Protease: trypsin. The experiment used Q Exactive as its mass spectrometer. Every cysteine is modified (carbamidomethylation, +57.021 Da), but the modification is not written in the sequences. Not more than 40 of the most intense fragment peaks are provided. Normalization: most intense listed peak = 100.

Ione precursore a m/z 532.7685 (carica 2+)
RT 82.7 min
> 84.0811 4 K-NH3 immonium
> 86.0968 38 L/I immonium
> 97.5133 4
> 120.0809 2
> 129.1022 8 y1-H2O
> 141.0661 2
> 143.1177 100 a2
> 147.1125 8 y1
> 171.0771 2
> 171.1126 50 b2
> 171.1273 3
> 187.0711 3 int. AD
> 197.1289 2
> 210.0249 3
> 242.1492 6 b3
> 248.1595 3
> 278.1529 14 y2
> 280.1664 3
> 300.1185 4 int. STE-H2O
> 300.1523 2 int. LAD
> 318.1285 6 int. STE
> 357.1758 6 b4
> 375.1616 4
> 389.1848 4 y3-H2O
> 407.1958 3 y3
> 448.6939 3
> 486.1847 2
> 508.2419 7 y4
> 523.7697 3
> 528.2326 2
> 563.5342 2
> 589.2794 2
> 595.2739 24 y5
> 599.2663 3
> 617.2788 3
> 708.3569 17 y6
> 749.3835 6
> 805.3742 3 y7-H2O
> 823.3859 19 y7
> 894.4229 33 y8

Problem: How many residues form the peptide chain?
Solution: A total of 10 residues.

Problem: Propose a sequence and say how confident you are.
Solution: GLADISTEMK
Assignment confidence: confident, 99%